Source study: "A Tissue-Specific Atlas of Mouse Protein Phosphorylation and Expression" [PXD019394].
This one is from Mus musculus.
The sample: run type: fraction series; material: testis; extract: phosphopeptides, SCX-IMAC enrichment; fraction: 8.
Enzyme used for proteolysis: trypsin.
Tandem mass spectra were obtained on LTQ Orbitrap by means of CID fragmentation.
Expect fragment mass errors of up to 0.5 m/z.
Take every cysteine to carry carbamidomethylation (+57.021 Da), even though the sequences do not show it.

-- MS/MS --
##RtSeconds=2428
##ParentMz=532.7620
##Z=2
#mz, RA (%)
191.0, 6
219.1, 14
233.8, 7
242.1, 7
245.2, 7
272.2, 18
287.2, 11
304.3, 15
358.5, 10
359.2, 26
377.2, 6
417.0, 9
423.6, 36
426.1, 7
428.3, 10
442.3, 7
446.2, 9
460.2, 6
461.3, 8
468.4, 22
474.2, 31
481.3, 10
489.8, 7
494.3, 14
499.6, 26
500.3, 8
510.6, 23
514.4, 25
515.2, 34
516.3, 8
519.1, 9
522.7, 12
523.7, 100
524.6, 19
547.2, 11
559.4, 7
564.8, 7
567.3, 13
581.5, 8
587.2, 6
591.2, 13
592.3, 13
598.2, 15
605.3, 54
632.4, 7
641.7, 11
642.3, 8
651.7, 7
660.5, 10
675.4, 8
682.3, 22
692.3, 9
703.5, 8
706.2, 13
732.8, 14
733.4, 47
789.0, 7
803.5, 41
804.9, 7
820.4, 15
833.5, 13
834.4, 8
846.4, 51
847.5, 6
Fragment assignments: b2 (219.1) | y2 (272.2) | a3 (304.3) | y3 (359.2) | y7++ (423.6) | b4-H2O (442.3) | b4 (460.2) | y4 (474.2) | precursor-H2O++ (523.7) | y5-H2O (587.2) | b5 (591.2) | y5 (605.3) | b6 (706.2) | y6 (733.4) | y7 (846.4) | y7 isotope (847.5)
Proposed sequence: AFLQMDSPR
Chance of being right: 0.99
PTMs: none | Elemental formula: C46H73N13O14S | Mass error: -2.5 ppm | Explained intensity: 43% | Backbone bonds with an ion: 6 of 8 | Protein: Serine/threonine-protein kinase Sgk3 (Sgk3, Q9ERE3) | Location: 115-123 | Species: Mus musculus